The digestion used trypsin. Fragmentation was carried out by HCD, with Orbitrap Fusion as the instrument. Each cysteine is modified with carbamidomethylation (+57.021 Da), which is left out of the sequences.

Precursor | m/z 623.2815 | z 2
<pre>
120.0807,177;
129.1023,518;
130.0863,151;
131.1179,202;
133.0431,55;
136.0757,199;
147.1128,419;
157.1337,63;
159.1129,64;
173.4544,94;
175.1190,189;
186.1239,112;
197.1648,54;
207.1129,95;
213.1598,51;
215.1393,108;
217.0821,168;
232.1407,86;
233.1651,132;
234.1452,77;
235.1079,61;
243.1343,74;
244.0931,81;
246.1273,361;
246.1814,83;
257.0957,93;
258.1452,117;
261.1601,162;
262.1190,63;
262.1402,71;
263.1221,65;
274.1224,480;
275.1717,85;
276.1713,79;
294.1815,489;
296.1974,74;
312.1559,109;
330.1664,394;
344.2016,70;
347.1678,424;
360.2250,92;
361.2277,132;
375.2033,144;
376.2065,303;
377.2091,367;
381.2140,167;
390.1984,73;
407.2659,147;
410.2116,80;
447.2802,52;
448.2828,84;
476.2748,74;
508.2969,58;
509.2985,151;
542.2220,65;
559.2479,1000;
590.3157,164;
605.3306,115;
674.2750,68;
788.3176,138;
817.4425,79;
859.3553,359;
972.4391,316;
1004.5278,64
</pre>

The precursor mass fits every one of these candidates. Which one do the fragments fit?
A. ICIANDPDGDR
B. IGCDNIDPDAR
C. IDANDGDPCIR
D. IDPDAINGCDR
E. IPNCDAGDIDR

ICIANDPDGDR, choice A. How many b and y ions does each candidate match? 8 for A, 2 for B, 1 for C, 1 for D and 1 for E.

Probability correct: 0.99
Peaks accounted for:
133.0431	Imm-C(cam)
175.1190	y1+
246.1273	a2+
274.1224	b2+
347.1678	y3+
542.2220	y5-NH3+
559.2479	y5+
674.2750	y6+
788.3176	y7+
859.3553	y8+
972.4391	y9+